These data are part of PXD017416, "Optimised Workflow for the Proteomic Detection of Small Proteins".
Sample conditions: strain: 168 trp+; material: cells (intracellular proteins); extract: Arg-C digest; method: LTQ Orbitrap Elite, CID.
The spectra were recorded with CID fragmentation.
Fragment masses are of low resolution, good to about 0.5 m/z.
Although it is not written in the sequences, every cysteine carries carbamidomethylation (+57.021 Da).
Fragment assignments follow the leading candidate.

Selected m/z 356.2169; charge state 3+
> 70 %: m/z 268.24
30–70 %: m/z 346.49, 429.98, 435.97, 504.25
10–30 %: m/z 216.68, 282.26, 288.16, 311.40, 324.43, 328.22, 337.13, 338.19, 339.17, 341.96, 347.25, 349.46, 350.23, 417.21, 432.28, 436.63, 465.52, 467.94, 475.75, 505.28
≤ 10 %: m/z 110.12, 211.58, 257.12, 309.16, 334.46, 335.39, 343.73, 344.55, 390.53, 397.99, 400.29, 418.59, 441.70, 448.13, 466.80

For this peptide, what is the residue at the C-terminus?
That is arginine (R).

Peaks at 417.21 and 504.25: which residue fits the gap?
Spacing 87.04 -> serine (S), residue mass 87.03.

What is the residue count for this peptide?
The peptide is 9 residues long.

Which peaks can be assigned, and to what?
288.16: y2 +LR
417.21: y3 +E
504.25: y4 +S
429.98: y7++ +KII
465.52: y8++ +A
337.13: b3 +HAK
282.26: b5++ +II
390.53: b7++ +SE
400.29: y3-NH3
505.28: y4 13C

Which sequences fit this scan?
HAKIISELR
Estimated confidence: secure, 99%
Close rivals: none found

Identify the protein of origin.
Fructose-1,6-bisphosphatase class 2 (glpX, Q03224), residues 167 to 175.